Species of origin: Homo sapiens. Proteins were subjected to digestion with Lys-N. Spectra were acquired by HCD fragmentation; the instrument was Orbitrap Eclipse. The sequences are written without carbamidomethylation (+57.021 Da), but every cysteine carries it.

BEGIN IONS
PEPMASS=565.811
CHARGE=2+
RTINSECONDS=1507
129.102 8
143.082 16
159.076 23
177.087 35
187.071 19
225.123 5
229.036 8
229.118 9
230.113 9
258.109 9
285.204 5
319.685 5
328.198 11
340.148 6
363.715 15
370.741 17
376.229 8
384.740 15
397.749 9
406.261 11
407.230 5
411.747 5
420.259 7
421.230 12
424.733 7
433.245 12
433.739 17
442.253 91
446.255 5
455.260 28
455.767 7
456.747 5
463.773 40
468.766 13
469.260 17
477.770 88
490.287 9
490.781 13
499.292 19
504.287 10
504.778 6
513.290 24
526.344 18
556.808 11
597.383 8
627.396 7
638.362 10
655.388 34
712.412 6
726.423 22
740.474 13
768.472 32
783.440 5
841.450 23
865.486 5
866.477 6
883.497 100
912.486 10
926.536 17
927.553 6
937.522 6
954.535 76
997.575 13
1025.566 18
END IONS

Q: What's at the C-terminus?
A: S (serine).

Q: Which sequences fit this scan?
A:
- KRLQELDAAS (99%)

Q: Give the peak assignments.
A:
177.087	y2
285.204	b2
526.344	b4
655.388	b5
328.198	b5++
768.472	b6
384.740	b6++
883.497	b7
442.253	b7++
954.535	b8
477.770	b8++
1025.566	b9
513.290	b9++
159.076	y2-H2O
230.113	y3-H2O
638.362	b5-NH3
319.685	b5-NH3++
376.229	b6-NH3++
865.486	b7-H2O
866.477	b7-NH3
433.245	b7-H2O++
433.739	b7-NH3++
468.766	b8-H2O++
469.260	b8-NH3++
504.287	b9-H2O++
504.778	b9-NH3++
627.396	a5
740.474	a6
926.536	a8
997.575	a9
556.808	precursor-H2O++
143.082	AA internal
187.071	DA internal
229.118	LD internal
258.109	QE internal